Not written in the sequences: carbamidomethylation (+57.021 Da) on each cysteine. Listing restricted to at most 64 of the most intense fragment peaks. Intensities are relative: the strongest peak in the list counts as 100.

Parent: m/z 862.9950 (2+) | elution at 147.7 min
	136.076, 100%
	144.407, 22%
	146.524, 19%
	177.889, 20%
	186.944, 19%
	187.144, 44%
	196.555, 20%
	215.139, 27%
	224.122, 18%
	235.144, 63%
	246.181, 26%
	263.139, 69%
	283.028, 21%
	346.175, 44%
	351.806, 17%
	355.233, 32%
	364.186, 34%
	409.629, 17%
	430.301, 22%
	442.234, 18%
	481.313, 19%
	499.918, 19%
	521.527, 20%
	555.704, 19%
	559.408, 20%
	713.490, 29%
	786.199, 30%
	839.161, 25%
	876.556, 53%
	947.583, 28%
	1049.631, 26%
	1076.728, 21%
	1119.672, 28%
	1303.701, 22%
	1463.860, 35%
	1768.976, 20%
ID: VYTLEATAYGLLALVK
Confidence: confident
Elemental formula: C82H133N17O23
Intensity explained: 56%
Precursor neutral mass: 1723.975 Da
Order taken from the database: V1-Y2, L4-E5, A6-T7, G10-L12, A13-L14, V15-K16
Peak labels:
* 136.076 = immonium Y
* 187.144 = internal-TL-CO
* 215.139 = internal-TL
* 235.144 = a2
* 246.181 = y2
* 263.139 = b2
* 346.175 = b3-H2O
* 355.233 = internal-GLLA
* 364.186 = b3
* 430.301 = y4
* 713.490 = y7
* 876.556 = y8
* 947.583 = y9
* 1119.672 = y11

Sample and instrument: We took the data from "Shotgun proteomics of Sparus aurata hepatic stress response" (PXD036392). Organism of origin: Sparus aurata. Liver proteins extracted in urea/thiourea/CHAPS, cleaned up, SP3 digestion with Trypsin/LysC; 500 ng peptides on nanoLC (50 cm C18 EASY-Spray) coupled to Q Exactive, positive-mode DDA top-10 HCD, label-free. Conditions of this sample: material: liver; trial: hypoxia; time: 48 h. The protein sample was treated with trypsin for digestion. Recorded on Q Exactive.